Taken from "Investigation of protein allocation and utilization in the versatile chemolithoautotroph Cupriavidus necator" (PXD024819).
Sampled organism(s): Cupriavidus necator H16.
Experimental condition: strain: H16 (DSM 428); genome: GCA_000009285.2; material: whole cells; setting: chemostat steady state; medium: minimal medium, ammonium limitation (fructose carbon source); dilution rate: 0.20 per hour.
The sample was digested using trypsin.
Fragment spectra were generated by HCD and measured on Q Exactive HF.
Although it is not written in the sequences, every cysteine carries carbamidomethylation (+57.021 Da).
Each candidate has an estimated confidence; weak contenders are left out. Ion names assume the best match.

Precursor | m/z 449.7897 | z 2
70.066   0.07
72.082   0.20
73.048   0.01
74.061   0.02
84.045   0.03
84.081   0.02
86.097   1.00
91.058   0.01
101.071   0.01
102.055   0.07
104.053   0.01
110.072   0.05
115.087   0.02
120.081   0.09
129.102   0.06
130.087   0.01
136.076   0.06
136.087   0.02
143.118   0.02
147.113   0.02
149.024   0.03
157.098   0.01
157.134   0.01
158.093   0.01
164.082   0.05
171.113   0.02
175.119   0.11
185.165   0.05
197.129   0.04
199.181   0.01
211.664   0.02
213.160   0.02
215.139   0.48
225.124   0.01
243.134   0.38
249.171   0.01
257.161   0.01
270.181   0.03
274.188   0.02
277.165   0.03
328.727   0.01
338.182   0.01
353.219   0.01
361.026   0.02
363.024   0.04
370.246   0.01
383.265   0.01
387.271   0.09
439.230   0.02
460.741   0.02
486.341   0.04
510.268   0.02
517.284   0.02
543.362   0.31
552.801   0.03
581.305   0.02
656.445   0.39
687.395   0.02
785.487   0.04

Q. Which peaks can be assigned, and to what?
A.
m/z 175.119: y1
m/z 274.188: y2
m/z 387.271: y3
m/z 486.341: y4
m/z 543.362: y5
m/z 656.445: y6
m/z 328.727: y6(2+)
m/z 785.487: y7
m/z 243.134: b2
m/z 158.093: y1-NH3
m/z 257.161: y2-NH3
m/z 370.246: y3-NH3
m/z 225.124: b2-H2O
m/z 215.139: a2
m/z 129.102: int GV-CO
m/z 143.118: int LG-CO
m/z 157.098: int GV
m/z 171.113: int LG
m/z 185.165: int VL-CO
m/z 213.160: int VL
m/z 270.181: int LGV
m/z 383.265: int LGVL
m/z 72.082: imm(V)
m/z 84.045: imm(E-H2O)
m/z 86.097: imm(L/I)
m/z 102.055: imm(E)

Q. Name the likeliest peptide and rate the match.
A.
#1 LELGVLVR	0.99

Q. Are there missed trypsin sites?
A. It has none.